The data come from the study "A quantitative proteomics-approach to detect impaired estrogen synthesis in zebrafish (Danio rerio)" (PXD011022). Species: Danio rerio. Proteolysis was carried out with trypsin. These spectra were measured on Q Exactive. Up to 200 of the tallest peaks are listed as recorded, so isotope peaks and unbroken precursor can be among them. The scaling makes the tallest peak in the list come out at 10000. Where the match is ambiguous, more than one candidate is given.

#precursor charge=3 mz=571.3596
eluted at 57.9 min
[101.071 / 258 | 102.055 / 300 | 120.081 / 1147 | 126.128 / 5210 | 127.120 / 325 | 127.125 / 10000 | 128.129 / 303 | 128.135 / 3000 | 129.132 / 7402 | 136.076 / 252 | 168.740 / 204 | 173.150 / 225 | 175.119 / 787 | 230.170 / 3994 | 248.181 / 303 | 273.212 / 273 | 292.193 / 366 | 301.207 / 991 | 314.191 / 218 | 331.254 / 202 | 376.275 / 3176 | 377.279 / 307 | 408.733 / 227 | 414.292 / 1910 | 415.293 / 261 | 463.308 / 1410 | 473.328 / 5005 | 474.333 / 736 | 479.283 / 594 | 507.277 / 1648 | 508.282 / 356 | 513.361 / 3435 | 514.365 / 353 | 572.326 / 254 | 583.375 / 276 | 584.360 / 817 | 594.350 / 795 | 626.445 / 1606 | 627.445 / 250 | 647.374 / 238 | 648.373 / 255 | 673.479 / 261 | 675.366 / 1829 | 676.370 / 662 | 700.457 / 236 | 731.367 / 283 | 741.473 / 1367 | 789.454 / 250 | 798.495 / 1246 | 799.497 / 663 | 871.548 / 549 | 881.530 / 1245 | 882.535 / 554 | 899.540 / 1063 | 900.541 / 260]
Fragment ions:
* 101.071 = imm. Q
* 126.128 = reporter
* 127.120 = reporter
* 127.125 = reporter
* 128.129 = reporter
* 128.135 = reporter
* 129.132 = reporter
* 230.170 = intact tag
* 273.212 = a1
* 301.207 = b1
* 376.275 = y1
* 377.279 = y1 13C
* 414.292 = b2
* 415.293 = b2 13C
* 473.328 = y2
* 474.333 = y2 13C
* 513.361 = b3
* 514.365 = b3 13C
* 583.375 = y3-H2O
* 584.360 = y3-NH3
* 626.445 = b4
* 627.445 = b4 13C
* 700.457 = y4
* 741.473 = b5
* 798.495 = b6
* 799.497 = b6 13C
* 871.548 = a7
* 881.530 = b7-H2O
* 882.535 = b7-H2O 13C
* 899.540 = b7
* 900.541 = b7 13C
Peptide: [+229.1629]-ALVLN[+0.9840]GTLVQPK[+229.1629] (confidence 0.99)
Elemental formula: C73[13C]8H140N16[15N]2O21
Theoretical neutral mass: 1711.0650 Da
Mass error: -4.7 ppm
Order not shown by the fragments: V9-Q10